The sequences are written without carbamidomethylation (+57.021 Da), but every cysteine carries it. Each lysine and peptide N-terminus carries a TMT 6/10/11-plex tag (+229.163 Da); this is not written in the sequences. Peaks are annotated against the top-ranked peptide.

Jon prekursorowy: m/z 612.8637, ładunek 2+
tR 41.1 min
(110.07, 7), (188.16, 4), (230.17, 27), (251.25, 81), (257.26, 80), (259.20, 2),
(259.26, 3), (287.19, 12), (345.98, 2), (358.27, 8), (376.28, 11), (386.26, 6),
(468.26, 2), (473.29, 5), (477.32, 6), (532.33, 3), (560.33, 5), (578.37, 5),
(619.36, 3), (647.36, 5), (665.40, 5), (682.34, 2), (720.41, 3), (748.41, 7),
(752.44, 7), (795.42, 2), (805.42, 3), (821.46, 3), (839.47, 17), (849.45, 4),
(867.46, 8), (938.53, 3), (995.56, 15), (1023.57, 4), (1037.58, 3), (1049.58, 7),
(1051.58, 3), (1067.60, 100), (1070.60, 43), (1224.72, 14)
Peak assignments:
376.28: y1
477.32: y2
578.37: y3
665.40: y4
752.44: y5
839.47: y6
938.53: y7
287.19: b1
386.26: b2
473.29: b3
560.33: b4
647.36: b5
748.41: b6
849.45: b7
821.46: y6-H2O
259.20: a1
358.27: a2
532.33: a4
619.36: a5
720.41: a6
1224.72: precursor
230.17: intact tag
Suggested sequence: GVSSSTTK
Estimated probability: 99%
Modifications: only the fixed ones; Chemical formula: C46[13C]8H95N11[15N]2O18; Monoisotopic mass: 1223.7127 Da; Bond coverage: 7 of 7; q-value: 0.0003; Protein: RRM domain-containing protein (MGAL_10B085286, A0A8B6DTR2); Location: 188-195; Taxon: Mytilus galloprovincialis; Neutral mass: 1223.713 Da; Residues whose order the peaks leave open: none

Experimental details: Taxon: Mytilus galloprovincialis. Mediterranean mussels were exposed for 7 and 28 days to seawater (control), an acetone solvent control, or 10 µg/L of the flame retardant TDCPP, and their gill proteomes were compared. Gill protein pools from the six treatments were labelled with TMT 6-plex, with one pool per treatment in each of three multiplexed experiments. Each experiment was split into eight high-pH reversed-phase fractions. Conditions of this sample: run type: fraction series; material: gills; mixed conditions: control, solvent control (acetone) and TDCPP 10 µg/L at 7 and 28 days; extract: high pH reversed-phase peptide fraction; fraction: fraction 5. The sample was digested using trypsin. The instrument used was LTQ Orbitrap Elite.